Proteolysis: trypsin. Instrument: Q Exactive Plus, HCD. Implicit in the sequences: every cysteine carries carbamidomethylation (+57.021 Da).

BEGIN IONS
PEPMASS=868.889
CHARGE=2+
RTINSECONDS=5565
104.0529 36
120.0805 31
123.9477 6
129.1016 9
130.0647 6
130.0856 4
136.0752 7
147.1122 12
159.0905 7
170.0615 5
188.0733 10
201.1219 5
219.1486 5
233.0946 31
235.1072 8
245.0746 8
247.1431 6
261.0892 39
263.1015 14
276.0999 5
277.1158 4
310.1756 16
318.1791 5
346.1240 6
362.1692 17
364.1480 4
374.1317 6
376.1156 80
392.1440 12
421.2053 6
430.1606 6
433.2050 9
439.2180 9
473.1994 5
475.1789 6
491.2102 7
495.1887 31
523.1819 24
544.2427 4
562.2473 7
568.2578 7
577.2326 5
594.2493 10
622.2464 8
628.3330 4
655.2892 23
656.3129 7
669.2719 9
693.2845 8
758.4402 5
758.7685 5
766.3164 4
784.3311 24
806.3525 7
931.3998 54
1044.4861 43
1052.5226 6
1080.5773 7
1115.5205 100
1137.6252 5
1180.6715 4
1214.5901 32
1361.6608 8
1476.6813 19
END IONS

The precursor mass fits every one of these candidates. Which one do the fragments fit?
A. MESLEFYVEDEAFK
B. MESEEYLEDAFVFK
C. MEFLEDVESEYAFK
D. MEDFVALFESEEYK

D

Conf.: 99%
Labelled peaks:
1115.5205	y9
376.1156	b3
931.3998	y7
1044.4861	y8
261.0892	b2
104.0529	immonium M
1214.5901	y10
120.0805	immonium F
233.0946	a2
495.1887	a4
523.1819	b4
784.3311	y6
655.2892	y5
1476.6813	y12
362.1692	int(DFV)
310.1756	y2
263.1015	int(DF)
147.1122	y1
392.1440	int(EDF)
439.2180	y3
129.1016	y1-H2O
433.2050	int(DFVA)
693.2845	b6
245.0746	int(ED)
622.2464	b5
1361.6608	y11
235.1072	int(DF-CO)
491.2102	int(EDFV)
136.0752	immonium Y
568.2578	y4
247.1431	int(FV)
346.1240	int(ESE)
421.2053	y3-H2O
374.1317	int(EDF-H2O)
219.1486	int(FV-CO)
318.1791	int(FVA)
130.0856	y1-NH3
766.3164	y6-H2O
364.1480	int(FES)
277.1158	int(FE)